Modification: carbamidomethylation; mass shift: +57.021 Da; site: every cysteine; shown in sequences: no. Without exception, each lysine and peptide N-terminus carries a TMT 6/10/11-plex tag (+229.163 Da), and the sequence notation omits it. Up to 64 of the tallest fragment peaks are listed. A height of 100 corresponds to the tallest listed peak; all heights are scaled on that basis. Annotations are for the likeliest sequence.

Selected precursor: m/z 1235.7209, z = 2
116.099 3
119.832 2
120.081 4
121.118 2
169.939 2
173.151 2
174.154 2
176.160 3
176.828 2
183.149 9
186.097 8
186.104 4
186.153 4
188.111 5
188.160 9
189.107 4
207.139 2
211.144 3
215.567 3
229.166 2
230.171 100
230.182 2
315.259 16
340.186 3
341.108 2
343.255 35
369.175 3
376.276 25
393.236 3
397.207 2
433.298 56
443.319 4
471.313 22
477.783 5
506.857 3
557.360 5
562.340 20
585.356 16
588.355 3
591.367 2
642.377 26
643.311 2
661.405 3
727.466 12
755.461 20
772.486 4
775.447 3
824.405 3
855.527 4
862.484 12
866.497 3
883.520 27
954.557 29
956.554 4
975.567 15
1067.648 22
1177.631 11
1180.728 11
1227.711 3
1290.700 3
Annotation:
376.276,y1 +K
433.298,y2 +G
562.340,y3 +E
661.405,y4 +V
775.447,y5 +N
862.484,y6 +S
975.567,y7 +L
1177.631,y9 +SD
1290.700,y10 +I
343.255,b1 +L
471.313,b2 +Q
585.356,b3 +N
642.377,b4 +G
755.461,b5 +L
883.520,b6 +Q
954.557,b7 +A
1067.648,b8 +L
1180.728,b9 +L
866.497,b6-NH3
315.259,a1
443.319,a2
557.360,a3
727.466,a5
855.527,a6
230.171,tag ion
Best candidate: LQNGLQALLISDLSNVEGK - 0.99
Modified residues: only the fixed ones; Molecular formula: C103[13C]8H190N26[15N]2O34; Calculated mass: 2469.4208 Da; Error: +2.6 ppm; Intensity explained: 81%; Bonds covered: 17 of 18; Organism: Mus musculus

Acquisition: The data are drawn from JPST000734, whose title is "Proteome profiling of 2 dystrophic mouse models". The sample was sourced from Mus musculus. Enzymatic digestion was performed using trypsin. For these measurements the instrument was Q Exactive and fragmentation was done by HCD.